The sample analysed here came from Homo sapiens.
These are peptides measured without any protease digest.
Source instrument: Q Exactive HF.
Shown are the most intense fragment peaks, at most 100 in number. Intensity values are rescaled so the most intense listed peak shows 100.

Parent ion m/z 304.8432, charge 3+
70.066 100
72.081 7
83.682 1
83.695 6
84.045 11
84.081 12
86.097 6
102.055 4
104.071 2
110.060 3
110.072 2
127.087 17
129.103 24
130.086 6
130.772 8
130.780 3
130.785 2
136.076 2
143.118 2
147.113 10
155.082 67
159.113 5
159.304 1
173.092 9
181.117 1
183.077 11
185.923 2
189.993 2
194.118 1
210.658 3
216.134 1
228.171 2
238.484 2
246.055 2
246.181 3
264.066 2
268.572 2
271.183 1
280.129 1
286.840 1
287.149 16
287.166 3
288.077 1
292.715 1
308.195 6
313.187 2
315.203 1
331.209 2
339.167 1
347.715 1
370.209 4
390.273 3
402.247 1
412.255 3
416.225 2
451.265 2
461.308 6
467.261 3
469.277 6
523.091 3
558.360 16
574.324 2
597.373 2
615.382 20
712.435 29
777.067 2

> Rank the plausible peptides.
- EAPGPSKVK [near certain]

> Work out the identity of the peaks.
| m/z | ion |
|---|---|
| 70.07 | Imm-P |
| 72.08 | Imm-V |
| 84.05 | Imm-E-H2O |
| 84.08 | Imm-K-NH3 |
| 102.06 | a1 |
| 127.09 | int(PG-CO) |
| 129.10 | y1-H2O |
| 130.09 | y1-NH3 |
| 147.11 | y1 |
| 155.08 | int(PG) |
| 173.09 | a2 |
| 183.08 | b2-H2O |
| 216.13 | int(SK) |
| 228.17 | y2-H2O |
| 246.18 | y2 |
| 280.13 | b3-H2O |
| 308.20 | y6++ |
| 313.19 | int(PSK) |
| 315.20 | int(SKV) |
| 339.17 | int(PGPS) |
| 347.72 | y7-H2O++ |
| 370.21 | int(GPSK) |
| 412.26 | int(PSKV) |
| 461.31 | y4 |
| 467.26 | int(PGPSK) |
| 558.36 | y5 |
| 597.37 | y6-H2O |
| 615.38 | y6 |
| 712.44 | y7 |

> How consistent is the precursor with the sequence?
Expected m/z 304.8432; deviation +0.2 ppm.

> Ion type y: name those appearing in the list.
y1, y2, y4, y5, y6 and y7.

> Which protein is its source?
Replication termination factor 2 (RTF2, Q9BY42), residues 216 to 224.